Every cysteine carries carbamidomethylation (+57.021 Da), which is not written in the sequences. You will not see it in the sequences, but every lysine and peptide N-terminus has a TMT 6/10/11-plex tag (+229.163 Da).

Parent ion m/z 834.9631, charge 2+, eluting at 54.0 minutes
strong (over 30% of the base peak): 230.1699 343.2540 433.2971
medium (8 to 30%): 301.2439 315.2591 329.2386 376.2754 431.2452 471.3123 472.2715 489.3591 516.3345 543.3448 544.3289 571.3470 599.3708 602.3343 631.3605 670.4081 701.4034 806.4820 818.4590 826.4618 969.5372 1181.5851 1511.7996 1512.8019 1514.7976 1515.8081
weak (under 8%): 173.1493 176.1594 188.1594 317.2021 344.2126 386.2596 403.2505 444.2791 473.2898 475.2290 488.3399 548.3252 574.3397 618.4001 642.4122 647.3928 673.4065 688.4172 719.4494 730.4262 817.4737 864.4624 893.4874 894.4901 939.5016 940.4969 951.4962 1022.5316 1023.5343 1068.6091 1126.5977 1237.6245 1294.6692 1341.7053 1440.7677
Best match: SNISVYEVDGK
Est. probability: 0.99
Could also be: none in contention
Modified residues: only the fixed ones
Molecular formula: C68[13C]8H123N15[15N]2O24
Backbone bonds with an ion: 10 of 10
Stretches of unproven order: none
Assignments: 376.2754 [y1], 433.2971 [y2], 548.3252 [y3], 647.3928 [y4], 939.5016 [y6], 317.2021 [b1], 431.2452 [b2], 544.3289 [b3], 631.3605 [b4], 730.4262 [b5], 893.4874 [b6], 1022.5316 [b7], 403.2505 [a2], 516.3345 [a3], 230.1699 [whole tag]

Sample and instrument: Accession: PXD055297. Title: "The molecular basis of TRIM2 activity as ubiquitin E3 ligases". Organisms in this study: Homo sapiens and Mus musculus. Experimental condition: method: TMT isobaric labelling, high pH reversed-phase fractionation, nanoLC-MS/MS DDA; fraction: fraction 10. Protease for the digest: trypsin. MS2 fragmentation method: HCD.